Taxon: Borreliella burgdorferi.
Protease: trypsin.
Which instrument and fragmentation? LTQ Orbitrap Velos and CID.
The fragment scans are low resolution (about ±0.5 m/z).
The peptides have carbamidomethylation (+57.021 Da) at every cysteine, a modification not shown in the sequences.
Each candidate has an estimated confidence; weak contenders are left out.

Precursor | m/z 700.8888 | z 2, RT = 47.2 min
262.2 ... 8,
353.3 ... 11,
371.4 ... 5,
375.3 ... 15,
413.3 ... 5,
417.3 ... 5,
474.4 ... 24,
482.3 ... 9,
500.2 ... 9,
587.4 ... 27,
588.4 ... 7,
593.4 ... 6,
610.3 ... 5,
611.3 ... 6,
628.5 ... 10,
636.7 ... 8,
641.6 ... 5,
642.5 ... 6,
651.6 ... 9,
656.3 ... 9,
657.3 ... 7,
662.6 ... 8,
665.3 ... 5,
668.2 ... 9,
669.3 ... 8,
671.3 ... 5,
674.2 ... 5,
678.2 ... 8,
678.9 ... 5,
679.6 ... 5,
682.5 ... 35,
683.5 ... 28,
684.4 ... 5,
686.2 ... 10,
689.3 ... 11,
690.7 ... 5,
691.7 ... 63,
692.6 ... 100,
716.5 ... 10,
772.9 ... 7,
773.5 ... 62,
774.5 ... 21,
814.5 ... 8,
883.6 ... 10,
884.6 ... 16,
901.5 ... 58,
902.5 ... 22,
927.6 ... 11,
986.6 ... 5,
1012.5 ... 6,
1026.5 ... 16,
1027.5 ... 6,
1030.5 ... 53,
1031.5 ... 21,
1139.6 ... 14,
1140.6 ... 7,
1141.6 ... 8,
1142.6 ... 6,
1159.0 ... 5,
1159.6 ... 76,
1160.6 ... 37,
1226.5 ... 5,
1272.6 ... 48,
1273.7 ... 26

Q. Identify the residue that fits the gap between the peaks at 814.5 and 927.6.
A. Between the peaks lies a gap of 113.1, matching leucine or isoleucine (L/I), for which the residue mass is 113.1.

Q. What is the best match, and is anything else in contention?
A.
1) KLEEQGEIVISR (99%)

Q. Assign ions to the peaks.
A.
* 1159.6 = y10
* 691.7 = parent-H2O++
* 773.5 = y7
* 901.5 = y8
* 1030.5 = y9
* 1272.6 = y11
* 1160.6 = y10 isotope
* 587.4 = y5
* 1273.7 = y11 isotope
* 474.4 = y4
* 902.5 = y8 isotope
* 1031.5 = y9 isotope
* 774.5 = y7 isotope
* 1026.5 = b9
* 884.6 = y8-NH3
* 375.3 = y3
* 1139.6 = b10
* 927.6 = b8
* 353.3 = b3-H2O
* 716.5 = y6
* 883.6 = y8-H2O
* 628.5 = b5
* 500.2 = b4
* 482.3 = b4-H2O
* 668.2 = b6-NH3
* 1141.6 = y10-H2O
* 262.2 = y2
* 814.5 = b7
* 1140.6 = b10 isotope
* 588.4 = y5 isotope
* 611.3 = b5-NH3
* 1012.5 = y9-H2O
* 1027.5 = b9 isotope
* 610.3 = b5-H2O
* 371.4 = b3
* 1226.5 = b11

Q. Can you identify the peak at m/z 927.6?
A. Identity of m/z 927.6: b8 - the first 8 residues (KLEEQGEI), charge 1+.

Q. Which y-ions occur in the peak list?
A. y2, y3, y4, y5, y6, y7, y8, y9, y10 and y11.

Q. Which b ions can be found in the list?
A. b3, b4, b5, b7, b8, b9, b10 and b11.